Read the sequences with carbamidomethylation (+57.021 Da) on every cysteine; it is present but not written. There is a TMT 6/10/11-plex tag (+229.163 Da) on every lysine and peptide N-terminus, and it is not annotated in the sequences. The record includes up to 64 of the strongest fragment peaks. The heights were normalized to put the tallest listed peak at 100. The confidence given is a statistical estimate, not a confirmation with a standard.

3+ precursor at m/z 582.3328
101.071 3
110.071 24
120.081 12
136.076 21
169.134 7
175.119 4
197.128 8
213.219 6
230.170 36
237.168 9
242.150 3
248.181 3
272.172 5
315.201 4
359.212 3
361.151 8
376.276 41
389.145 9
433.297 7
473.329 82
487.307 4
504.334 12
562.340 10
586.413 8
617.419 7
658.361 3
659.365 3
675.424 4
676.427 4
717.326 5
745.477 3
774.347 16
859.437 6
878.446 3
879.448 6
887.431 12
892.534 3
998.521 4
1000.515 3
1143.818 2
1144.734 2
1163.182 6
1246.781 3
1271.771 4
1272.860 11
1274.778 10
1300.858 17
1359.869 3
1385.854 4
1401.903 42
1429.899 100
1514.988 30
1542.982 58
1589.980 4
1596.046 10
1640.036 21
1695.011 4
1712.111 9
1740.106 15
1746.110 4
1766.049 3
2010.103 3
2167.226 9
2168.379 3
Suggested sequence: EQDDGILQIQK [good]
Molecular formula: C70[13C]8H131N17[15N]2O25; Calculated monoisotopic mass: 1743.9773 Da; Precursor error: -0.4 ppm; Share of listed intensity explained: 19%; Cleavages seen: 8 of 10; Source protein: Myotubularin-related protein 12 (MTMR12, Q9C0I1); Location: 284-294; Measured neutral mass: 1743.977 Da; Residues whose order the peaks leave open: Q2-D4
What each peak is: {"immonium Q": 101.07, "cleaved tag": 230.17, "b1": 359.21, "y1": 376.28, "y2-NH3": 487.31, "y2": 504.33, "y3": 617.42, "b4": 717.33, "y4": 745.48, "b5": 774.35, "a6": 859.44, "b6": 887.43, "b7": 1000.52}

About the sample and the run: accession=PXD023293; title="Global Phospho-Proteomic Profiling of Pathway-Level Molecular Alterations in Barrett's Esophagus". The sample analysed here came from Homo sapiens. Sample conditions: material: esophageal biopsy; multiplexed: Barrett's esophagus, paired adjacent normal and non-Barrett's control biopsies. The proteins had been digested by trypsin. Source instrument: Q Exactive HF-X. Note that fragments of known charge are reported as if singly charged.